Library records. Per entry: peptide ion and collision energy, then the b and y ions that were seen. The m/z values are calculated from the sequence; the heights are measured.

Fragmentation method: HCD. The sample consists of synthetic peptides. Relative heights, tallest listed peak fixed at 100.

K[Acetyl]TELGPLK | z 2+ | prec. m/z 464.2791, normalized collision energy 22
147.113   30 y1
260.197   5 y2
272.160   53 b2
334.684   3 b6^2+
357.250   14 y3
401.203   24 b3
414.271   45 y4
514.287   16 b4
527.355   30 y5
571.309   10 b5
656.398   100 y6
668.361   3 b6
757.445   66 y7
781.445   15 b7

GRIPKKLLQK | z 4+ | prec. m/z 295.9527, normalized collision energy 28
147.113   16 y1
214.130   100 b2
275.171   13 y2
285.532   15 y7^3+
302.880   5 b8^3+
327.214   50 b3
340.732   21 b6^2+
375.261   4 y9^3+
379.268   7 y6^2+
388.255   22 y3
397.274   31 b7^2+
427.795   12 y7^2+
453.816   6 b8^2+
501.340   17 y4
552.362   31 b5
629.434   18 y5
680.457   7 b6
757.529   8 y6

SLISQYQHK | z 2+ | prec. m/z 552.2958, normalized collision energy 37
147.113   20 y1
201.123   100 b2
284.172   70 y2
314.207   8 b3
352.180   2 y5^2+
395.696   13 y6^2+
401.239   2 b4
412.230   12 y3
452.238   6 y7^2+
575.294   31 y4
703.352   11 y5
790.384   99 y6
903.468   39 y7

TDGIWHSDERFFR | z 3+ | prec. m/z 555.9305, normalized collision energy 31
175.119   7 y1
217.082   19 b2
274.103   36 b3
313.182   5 y4^2+
322.187   1 y2
377.703   94 y5^2+
387.187   4 b4
435.217   2 y6^2+
469.256   3 y3
478.733   17 y7^2+
547.262   49 y8^2+
573.267   2 b5
625.357   2 y4
640.302   100 y9^2+
696.844   8 y10^2+
710.326   1 b6
725.355   48 y11^2+
754.399   4 y5
782.868   18 y12^2+
912.385   6 b8
956.458   1 y7

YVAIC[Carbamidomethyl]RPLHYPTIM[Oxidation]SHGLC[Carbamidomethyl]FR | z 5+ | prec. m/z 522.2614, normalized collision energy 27
263.139   23 b2
334.176   2 b3
445.550   27 y11^3+
499.904   8 y12^3+
512.229   4 y8^2+
545.590   2 y13^3+
555.797   25 b9^2+
568.771   6 y9^2+
583.285   6 y14^3+
595.302   2 y4
619.294   10 y10^2+
637.329   4 b10^2+
652.324   15 y5
667.821   100 y11^2+
721.013   17 y17^3+
749.352   12 y12^2+
758.708   6 y18^3+
782.387   4 y19^3+
876.414   2 y7
973.529   2 b8

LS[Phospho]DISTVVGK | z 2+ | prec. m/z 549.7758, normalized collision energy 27
147.113   24 y1
204.134   48 y2
281.090   16 b2
303.203   40 y3
396.117   9 b3
402.271   10 y4
503.319   25 y5
590.351   100 y6
703.435   37 y7
818.462   33 y8
952.439   5 b9
985.460   37 y9

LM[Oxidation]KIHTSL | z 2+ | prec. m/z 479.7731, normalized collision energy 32
110.071   30 Imm-H
132.102   33 y1
219.134   54 y2
261.127   24 b2
320.182   17 y3
370.710   17 b6^2+
389.222   12 b3
414.226   38 b7^2+
423.231   57 y7^2+
457.241   55 y4
502.306   11 b4
570.325   21 y5
639.365   15 b5
698.420   100 y6
740.412   6 b6
827.444   17 b7
845.455   42 y7

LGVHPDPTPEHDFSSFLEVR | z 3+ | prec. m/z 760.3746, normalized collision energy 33
171.113   17 b2
175.119   28 y1
274.187   62 y2
403.230   7 y3
407.240   85 b4
516.314   4 y4
590.791   4 b11^2+
618.804   61 y10^2+
619.320   92 b6
648.304   33 b12^2+
663.382   16 y5
683.325   4 y11^2+
721.839   6 b13^2+
731.852   93 y12^2+
750.414   34 y6
765.355   4 b14^2+
782.376   12 y13^2+
808.871   6 b15^2+
817.420   29 b8
830.902   63 y14^2+
837.446   65 y7
888.415   9 y15^2+
936.942   60 y16^2+
984.515   100 y8
1043.516   43 b10
1099.542   88 y9
1236.601   25 y10
1365.643   6 y11
1462.696   25 y12

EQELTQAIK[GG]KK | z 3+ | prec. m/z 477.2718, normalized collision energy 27
147.113   3 y1
258.108   4 b2
275.208   3 y2
315.719   2 y4^2+
351.237   7 y5^2+
415.266   15 y6^2+
465.790   100 y7^2+
517.346   8 y3
522.332   52 y8^2+
586.854   84 y9^2+
630.430   8 y4
650.883   3 y10^2+
701.467   16 y5
829.525   4 y6
930.573   5 y7

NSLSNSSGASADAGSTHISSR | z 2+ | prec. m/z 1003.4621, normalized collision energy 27
175.119   17 y1
202.082   19 b2
262.151   19 y2
315.166   31 b3
349.183   100 y3
402.198   24 b4
462.267   33 y4
516.241   19 b5
599.326   22 y5
700.374   20 y6
802.867   20 y17^2+
818.364   25 b9
844.427   24 y8
846.383   96 y18^2+
902.925   43 y19^2+
915.464   79 y9
1030.491   58 y10
1091.460   21 b12
1101.528   39 y11
1188.560   83 y12
1259.597   35 y13
1316.619   57 y14
1403.651   64 y15
1490.683   31 y16
1604.726   20 y17